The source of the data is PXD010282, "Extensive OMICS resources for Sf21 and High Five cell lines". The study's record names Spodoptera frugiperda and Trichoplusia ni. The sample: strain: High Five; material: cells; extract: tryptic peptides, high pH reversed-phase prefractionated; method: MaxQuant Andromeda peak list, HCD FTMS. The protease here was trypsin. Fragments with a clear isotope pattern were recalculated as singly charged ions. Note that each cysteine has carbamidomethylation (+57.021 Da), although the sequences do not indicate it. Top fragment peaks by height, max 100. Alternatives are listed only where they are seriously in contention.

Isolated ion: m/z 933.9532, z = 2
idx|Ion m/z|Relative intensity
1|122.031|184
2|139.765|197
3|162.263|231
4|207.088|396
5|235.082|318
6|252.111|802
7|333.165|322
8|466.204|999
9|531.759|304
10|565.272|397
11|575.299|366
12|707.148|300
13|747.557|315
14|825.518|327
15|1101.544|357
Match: HNVDVSNGPLQMGLEEK [high]
PTMs: none
Molecular formula: C78H127N23O28S
Share of listed intensity explained: 61%
Bond coverage: 5 of 16
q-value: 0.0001
Source protein: Ribosome-binding protein 1-like isoform X1 (LOC113504836, A0A7E5WSG9)
Species: Trichoplusia ni
Order not shown by the fragments: H1-N2, V3-D4, S6-N7, G8-M12, G13-K17
Ions assigned:
575.299 → y_5
1101.544 → y_10
252.111 → b_2
466.204 → b_4
565.272 → b_5
235.082 → b_2-NH3
333.165 → b_3-H2O